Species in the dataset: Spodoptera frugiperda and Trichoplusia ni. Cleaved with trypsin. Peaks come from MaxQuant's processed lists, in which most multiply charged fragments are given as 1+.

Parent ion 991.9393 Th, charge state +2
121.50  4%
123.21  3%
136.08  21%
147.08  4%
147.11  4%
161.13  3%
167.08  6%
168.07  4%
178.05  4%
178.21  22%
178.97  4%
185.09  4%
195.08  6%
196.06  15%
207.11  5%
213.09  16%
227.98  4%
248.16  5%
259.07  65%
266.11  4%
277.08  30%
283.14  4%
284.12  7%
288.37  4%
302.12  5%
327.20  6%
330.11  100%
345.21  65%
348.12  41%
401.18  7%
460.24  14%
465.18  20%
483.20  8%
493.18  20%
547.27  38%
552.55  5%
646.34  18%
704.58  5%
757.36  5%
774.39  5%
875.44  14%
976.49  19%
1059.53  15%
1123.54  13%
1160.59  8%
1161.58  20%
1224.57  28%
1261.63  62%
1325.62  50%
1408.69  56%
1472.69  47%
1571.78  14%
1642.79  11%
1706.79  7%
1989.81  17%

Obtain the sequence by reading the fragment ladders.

With m/z 991.9393 and charge 2+, the precursor has a neutral mass of 1981.864 Da.

y ladder, starting at 19.018 for water plus a proton, read from the C-terminus:
y1 147.11: +128.09 = K
y2 248.16: +101.05 = T
y3 345.21: +97.05 = P
y4 460.24: +115.03 = D
y5 547.27: +87.03 = S
y6 646.34: +99.07 = V
y7 774.39: +128.05 = Q
y8 875.44: +101.05 = T
y9 976.49: +101.05 = T
y10 1123.54: +147.05 = M(+15.99)
y11 1224.57: +101.03 = T
y12 1325.62: +101.05 = T
y13 1472.69: +147.07 = F
y15 1706.79: +234.10 = a gap that may be A + Y, or F + S, or H + P (this step gives no order)
Going from the last y ion to the whole peptide (MH+): 276.08 = a gap that may be E + M(+15.99) (this step gives no order)

With a proton (1.007) as the starting point, the b ladder from the N-terminus reads:
b2 277.08: +276.07 = a gap that may be E + M(+15.99) (this step gives no order)
b3 348.12: +71.04 = A

b 348.12 plus y 1472.69 differs from the neutral mass plus two protons by 163.07 = Y

Putting the steps together: (276.07 Da)AYFTTM[Oxidation]TTQVSDPTK. This is not a full sequence.

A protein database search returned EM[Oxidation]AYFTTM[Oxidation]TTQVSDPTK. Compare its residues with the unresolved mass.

The gap of 276.07 is EM[Oxidation], calculated 276.078.
Whole peptide: calculated 1981.865 Da, measured 1981.864.

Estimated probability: 99%
Peak annotations:
| m/z | ion |
|---|---|
| 147.11 | y1 |
| 248.16 | y2 |
| 345.21 | y3 |
| 460.24 | y4 |
| 547.27 | y5 |
| 646.34 | y6 |
| 774.39 | y7 |
| 875.44 | y8 |
| 976.49 | y9 |
| 1123.54 | y10 |
| 1224.57 | y11 |
| 1325.62 | y12 |
| 1472.69 | y13 |
| 1706.79 | y15 |
| 277.08 | b2 |
| 348.12 | b3 |
| 327.20 | y3-H2O |
| 1059.53 | y10-CH4SO |
| 1261.63 | y12-CH4SO |
| 1408.69 | y13-CH4SO |
| 1642.79 | y15-CH4SO |
| 213.09 | b2-CH4SO |
| 259.07 | b2-H2O |
| 284.12 | b3-CH4SO |
| 330.11 | b3-H2O |
| 493.18 | b4-H2O |
| 136.08 | imm Y |